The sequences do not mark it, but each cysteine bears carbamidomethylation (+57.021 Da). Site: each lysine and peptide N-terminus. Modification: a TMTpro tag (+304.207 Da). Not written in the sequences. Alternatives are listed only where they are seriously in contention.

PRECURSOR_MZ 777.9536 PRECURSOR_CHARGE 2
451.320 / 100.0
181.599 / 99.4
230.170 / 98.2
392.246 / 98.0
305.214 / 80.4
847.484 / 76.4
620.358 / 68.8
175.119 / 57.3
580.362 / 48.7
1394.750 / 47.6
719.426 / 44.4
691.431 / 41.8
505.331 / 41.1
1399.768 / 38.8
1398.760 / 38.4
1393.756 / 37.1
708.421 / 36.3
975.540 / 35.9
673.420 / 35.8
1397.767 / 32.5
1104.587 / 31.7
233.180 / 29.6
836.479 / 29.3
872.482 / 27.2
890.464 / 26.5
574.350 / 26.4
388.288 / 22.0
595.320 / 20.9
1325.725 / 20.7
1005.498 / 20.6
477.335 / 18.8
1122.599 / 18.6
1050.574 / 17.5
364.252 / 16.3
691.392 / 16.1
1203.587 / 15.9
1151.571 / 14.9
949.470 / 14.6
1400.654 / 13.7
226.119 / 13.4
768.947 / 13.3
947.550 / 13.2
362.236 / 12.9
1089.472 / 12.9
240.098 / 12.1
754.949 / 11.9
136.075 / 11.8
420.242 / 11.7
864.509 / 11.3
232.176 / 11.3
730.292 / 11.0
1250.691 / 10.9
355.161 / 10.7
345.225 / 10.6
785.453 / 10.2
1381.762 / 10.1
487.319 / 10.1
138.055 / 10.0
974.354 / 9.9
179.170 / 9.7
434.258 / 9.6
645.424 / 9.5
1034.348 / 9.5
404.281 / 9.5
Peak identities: [(451.320, "y1 +K"), (580.362, "y2 +E"), (708.421, "y3 +Q"), (836.479, "y4 +Q"), (1050.574, "y6 +S(+27.99)V"), (392.246, "b1 +S"), (505.331, "b2 +I"), (620.358, "b3 +S(+27.99)"), (719.426, "b4 +V"), (847.484, "b5 +Q"), (975.540, "b6 +Q"), (1104.587, "b7 +E"), (691.392, "y3-NH3"), (487.319, "b2-H2O"), (364.252, "a1"), (477.335, "a2"), (691.431, "a4"), (947.550, "a6"), (768.947, "precursor-H2O^2"), (305.214, "cleaved tag")]
Match: SIS(+27.99)VQQEK - probable
Modifications: formylation on S3
Bond coverage: 7 of 7
Protein match: ATP synthase peripheral stalk subunit b, mitochondrial (Atp5pb, Q9CQQ7)
Location: 226-233
Residues the ladder does not order: none

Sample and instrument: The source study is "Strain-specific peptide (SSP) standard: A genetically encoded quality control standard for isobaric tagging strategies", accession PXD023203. Source species: Mus musculus. Sample details: material: liver; mixed channels: liver from 8 mouse strains (129S1/SvImJ, A/J, C57BL/6J, CAST/EiJ, NOD/ShiLtJ, NZO/HlLtJ, PWK/PhJ, WSB/EiJ). The digesting enzyme was trypsin. Which instrument and fragmentation? Orbitrap Eclipse and HCD.